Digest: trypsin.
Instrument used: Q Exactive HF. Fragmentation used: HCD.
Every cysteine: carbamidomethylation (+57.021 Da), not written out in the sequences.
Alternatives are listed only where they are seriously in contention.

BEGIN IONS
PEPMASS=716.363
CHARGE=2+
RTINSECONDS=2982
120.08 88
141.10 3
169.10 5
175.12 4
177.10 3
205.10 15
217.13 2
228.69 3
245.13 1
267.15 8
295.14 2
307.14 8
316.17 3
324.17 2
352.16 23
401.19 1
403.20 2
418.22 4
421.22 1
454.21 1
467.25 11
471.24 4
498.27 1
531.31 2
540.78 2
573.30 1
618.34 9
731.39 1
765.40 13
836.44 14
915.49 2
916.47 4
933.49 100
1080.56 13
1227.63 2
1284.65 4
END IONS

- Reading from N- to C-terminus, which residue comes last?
  Arginine (R)

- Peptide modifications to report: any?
  Negative.

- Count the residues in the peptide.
  Peptide length = 12 residues.

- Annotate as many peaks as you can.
  175.12 = y1 +R | 418.22 = y3 +GW | 531.31 = y4 +L | 618.34 = y5 +S | 765.40 = y6 +F | 836.44 = y7 +A | 933.49 = y8 +P | 467.25 = y8(2+) | 1080.56 = y9 +F | 540.78 = y9(2+) | 1227.63 = y10 +F | 1284.65 = y11 +G | 205.10 = b2 +FG | 352.16 = b3 +F | 401.19 = y3-17 | 915.49 = y8-18 | 916.47 = y8-17 | 177.10 = a2 | 324.17 = a3 | 141.10 = PA-28 internal | 169.10 = PA internal | 217.13 = FP-28 internal | 245.13 = FP internal | 267.15 = FF-28 internal | 295.14 = FF internal | 316.17 = FPA internal | 403.20 = PAFS internal | 573.30 = PAFSLG internal | 120.08 = Imm-F

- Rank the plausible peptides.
  1) FGFFPAFSLGWR: 99%

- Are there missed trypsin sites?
  No, none.

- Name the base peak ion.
  mz=933.49; ion=y8; description=the last 8 residues (PAFSLGWR), charge 1+

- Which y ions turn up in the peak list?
  y1, y3, y4, y5, y6, y7, y8, y9, y10 and y11.